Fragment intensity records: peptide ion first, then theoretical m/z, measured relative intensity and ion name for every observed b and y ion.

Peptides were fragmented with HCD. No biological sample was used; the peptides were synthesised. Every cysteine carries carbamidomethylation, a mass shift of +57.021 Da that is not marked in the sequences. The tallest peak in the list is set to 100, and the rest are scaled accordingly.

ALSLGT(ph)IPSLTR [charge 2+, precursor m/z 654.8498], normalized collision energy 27
<pre>
  175.119 : 5.0% = y1
  185.128 : 17.0% = b2
  272.160 : 22.0% = b3
  276.167 : 4.0% = y2
  385.245 : 4.0% = b4
  442.266 : 5.0% = b5
  519.273 : 14.0% = y9++
  562.789 : 25.0% = y10++
  573.336 : 100.0% = y5
  619.331 : 5.0% = y11++
  686.420 : 11.0% = y6
  920.449 : 9.0% = b9
  924.455 : 24.0% = y8
  1037.539 : 7.0% = y9
  1124.571 : 16.0% = y10
</pre>

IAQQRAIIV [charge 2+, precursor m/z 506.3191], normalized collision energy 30
<pre>
  118.086 : 16.0% = y1
  185.128 : 15.0% = b2
  231.170 : 41.0% = y2
  299.177 : 6.0% = b5++
  313.187 : 4.0% = b3
  334.696 : 35.0% = b6++
  391.238 : 27.0% = b7++
  414.259 : 3.0% = y7++
  447.780 : 4.0% = b8++
  571.393 : 5.0% = y5
  597.347 : 13.0% = b5
  668.384 : 39.0% = b6
  699.451 : 14.0% = y6
  781.468 : 100.0% = b7
  827.510 : 26.0% = y7
  894.552 : 23.0% = b8
  898.547 : 13.0% = y8
</pre>

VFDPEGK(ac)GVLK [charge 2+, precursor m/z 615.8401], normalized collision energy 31
<pre>
  147.113 : 5.0% = y1
  247.144 : 20.0% = b2
  260.197 : 5.0% = y2
  362.171 : 17.0% = b3
  416.287 : 9.0% = y4
  435.258 : 67.0% = y8++
  492.772 : 10.0% = y9++
  586.392 : 3.0% = y5
  643.414 : 24.0% = y6
  772.456 : 12.0% = y7
  869.509 : 100.0% = y8
  872.415 : 2.0% = b8
  984.536 : 51.0% = y9
  1131.604 : 8.0% = y10
</pre>

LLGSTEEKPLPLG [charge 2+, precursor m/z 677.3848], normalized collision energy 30
<pre>
  189.123 : 7.0% = y2
  227.175 : 70.0% = b2
  284.197 : 23.0% = b3
  286.176 : 93.0% = y3
  371.229 : 7.0% = b4
  399.260 : 2.0% = y4
  496.313 : 19.0% = y5
  564.301 : 2.0% = y11++
  583.327 : 9.0% = b11++
  620.843 : 6.0% = y12++
  624.408 : 19.0% = y6
  730.362 : 5.0% = b7
  753.451 : 19.0% = y7
  882.493 : 21.0% = y8
  955.509 : 10.0% = b9
  983.541 : 26.0% = y9
  1068.594 : 25.0% = b10
  1070.573 : 14.0% = y10
  1127.594 : 100.0% = y11
  1240.678 : 8.0% = y12
</pre>

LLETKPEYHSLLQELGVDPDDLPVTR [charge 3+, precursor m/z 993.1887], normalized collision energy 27
<pre>
  175.119 : 11.8% = y1
  227.175 : 17.7% = b2
  356.218 : 11.8% = b3
  472.288 : 17.7% = y4
  585.361 : 29.4% = b5
  599.809 : 11.8% = b10++
  656.351 : 5.9% = b11++
  700.399 : 11.8% = y6
  712.893 : 17.7% = b12++
  776.922 : 23.5% = b13++
  841.443 : 58.8% = b14++
  897.985 : 41.2% = b15++
  912.479 : 100.0% = y8
  926.496 : 23.5% = b16++
  976.030 : 23.5% = b17++
  1027.505 : 52.9% = y9
  1033.544 : 35.3% = b18++
  1126.574 : 17.7% = y10
  1183.595 : 70.6% = y11
  1197.103 : 17.7% = y21++
  1198.610 : 17.7% = b10
  1253.639 : 5.9% = b22++
  1296.679 : 17.7% = y12
  1311.694 : 11.8% = b11
  1424.778 : 11.8% = b12
  1425.722 : 11.8% = y13
</pre>

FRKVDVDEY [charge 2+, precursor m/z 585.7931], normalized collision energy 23
<pre>
  182.081 : 10.5% = y1
  311.124 : 10.5% = y2
  430.735 : 21.1% = b7++
  495.256 : 100.0% = b8++
  531.340 : 5.3% = b4
  646.367 : 10.5% = b5
  745.436 : 15.8% = b6
  860.462 : 31.6% = b7
  989.505 : 15.8% = b8
</pre>

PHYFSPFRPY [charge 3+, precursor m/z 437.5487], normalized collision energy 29
<pre>
  182.081 : 2.0% = y1
  235.119 : 75.0% = b2
  273.129 : 6.0% = b4++
  279.134 : 13.0% = y2
  316.645 : 11.0% = b5++
  340.182 : 63.0% = y5++
  398.182 : 27.0% = b3
  435.235 : 17.0% = y3
  545.251 : 17.0% = b4
  565.283 : 1.0% = b9++
  582.303 : 66.0% = y4
  632.283 : 10.0% = b5
  679.356 : 100.0% = y5
  766.388 : 7.0% = y6
</pre>

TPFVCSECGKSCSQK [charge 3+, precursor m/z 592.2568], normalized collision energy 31
<pre>
  147.113 : 18.4% = y1
  199.108 : 21.8% = b2
  275.171 : 2.3% = y2
  346.176 : 17.2% = b3
  362.203 : 4.6% = y3
  369.184 : 2.3% = y6++
  445.245 : 6.9% = b4
  477.710 : 9.2% = y8++
  522.234 : 4.6% = y4
  542.232 : 4.6% = y9++
  585.748 : 19.5% = y10++
  605.275 : 3.4% = b5
  609.266 : 20.7% = y5
  665.763 : 100.0% = y11++
  692.307 : 3.4% = b6
  707.283 : 3.4% = b12++
  715.297 : 82.8% = y12++
  737.361 : 3.4% = y6
  788.831 : 75.9% = y13++
  794.383 : 13.8% = y7
  821.350 : 3.4% = b7
  837.358 : 14.9% = y14++
  954.413 : 11.5% = y8
  1083.456 : 4.6% = y9
  1170.488 : 8.0% = y10
  1330.518 : 4.6% = y11
</pre>

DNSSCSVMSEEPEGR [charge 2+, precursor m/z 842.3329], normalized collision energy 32
<pre>
  175.119 : 6.0% = y1
  230.077 : 23.0% = b2
  232.140 : 23.0% = y2
  317.109 : 9.0% = b3
  361.183 : 2.0% = y3
  404.141 : 5.0% = b4
  458.236 : 79.0% = y4
  564.172 : 2.0% = b5
  587.278 : 32.0% = y5
  651.204 : 2.0% = b6
  716.321 : 17.0% = y6
  750.272 : 3.0% = b7
  803.353 : 64.0% = y7
  934.393 : 100.0% = y8
  1033.462 : 27.0% = y9
  1120.494 : 42.0% = y10
  1280.525 : 22.0% = y11
  1367.557 : 14.0% = y12
  1454.589 : 5.0% = y13
</pre>

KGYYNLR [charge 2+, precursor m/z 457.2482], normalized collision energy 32
<pre>
  175.119 : 9.0% = y1
  186.124 : 4.0% = b2
  288.203 : 2.0% = y2
  349.187 : 2.0% = b3
  402.246 : 6.0% = y3
  565.309 : 18.0% = y4
  728.373 : 22.0% = y5
  785.394 : 100.0% = y6
</pre>